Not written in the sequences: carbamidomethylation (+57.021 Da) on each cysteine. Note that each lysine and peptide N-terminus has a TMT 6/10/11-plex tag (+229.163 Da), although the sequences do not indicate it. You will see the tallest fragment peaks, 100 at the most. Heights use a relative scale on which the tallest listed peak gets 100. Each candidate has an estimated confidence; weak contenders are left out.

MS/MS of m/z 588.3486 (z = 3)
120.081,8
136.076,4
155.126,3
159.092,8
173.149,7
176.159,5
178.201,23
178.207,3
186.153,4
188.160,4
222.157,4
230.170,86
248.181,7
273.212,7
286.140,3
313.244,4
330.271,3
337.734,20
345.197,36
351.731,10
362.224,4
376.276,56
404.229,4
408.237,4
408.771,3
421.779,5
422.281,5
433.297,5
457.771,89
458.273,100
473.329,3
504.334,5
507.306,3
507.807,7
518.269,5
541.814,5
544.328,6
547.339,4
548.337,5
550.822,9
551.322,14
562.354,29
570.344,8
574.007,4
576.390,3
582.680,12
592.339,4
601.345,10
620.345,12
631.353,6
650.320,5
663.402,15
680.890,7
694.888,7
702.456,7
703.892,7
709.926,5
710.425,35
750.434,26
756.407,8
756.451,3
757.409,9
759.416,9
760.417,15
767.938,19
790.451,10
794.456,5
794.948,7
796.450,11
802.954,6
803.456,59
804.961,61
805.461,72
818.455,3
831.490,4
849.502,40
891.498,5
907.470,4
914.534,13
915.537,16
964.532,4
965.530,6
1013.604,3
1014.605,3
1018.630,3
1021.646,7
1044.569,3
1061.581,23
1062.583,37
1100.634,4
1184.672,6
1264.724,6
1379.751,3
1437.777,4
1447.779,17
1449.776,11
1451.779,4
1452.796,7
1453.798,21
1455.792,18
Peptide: DKPDVSTWK 0.99
Modifications: only the fixed ones
Chemical formula: C72[13C]12H134N15[15N]3O22
Mass error: +0.3 ppm
Intensity explained: 45%
Bonds covered: 8 of 8
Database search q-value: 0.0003
Neutral mass: 1762.024 Da
Stretches of unproven order: none
Fragment ions: y1 376.276, y2 562.354, y3 663.402, y4 750.434, y5 849.502, y6 964.532, y7 1061.581, y8(2+) 709.926, b1 345.197, b2 702.456, b2(2+) 351.731, b4 914.534, b4(2+) 457.771, b5 1013.604, b5(2+) 507.306, b6 1100.634, b6(2+) 550.822, b7(2+) 601.345, y5-18 831.490, b6-18(2+) 541.814, b7-18(2+) 592.339, internal KPD 570.344, W immonium 159.092, cleaved tag 230.170, b4(2+)+i 458.273, b4+i 915.537, b5+i 1014.605

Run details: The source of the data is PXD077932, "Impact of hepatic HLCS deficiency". Species: Mus musculus. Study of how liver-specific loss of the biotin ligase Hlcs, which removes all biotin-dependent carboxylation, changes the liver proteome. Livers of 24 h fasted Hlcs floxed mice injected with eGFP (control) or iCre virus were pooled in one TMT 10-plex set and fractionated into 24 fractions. Recorded for this sample: run type: fraction series; material: liver; genotype: Hlcs floxed; time: 24 h fasted; tmt mix: eGFP-injected control and iCre-injected Hlcs liver knockout; fraction: 8. Protease for the digest: trypsin. Instrument and fragmentation method: Orbitrap Fusion Lumos, HCD.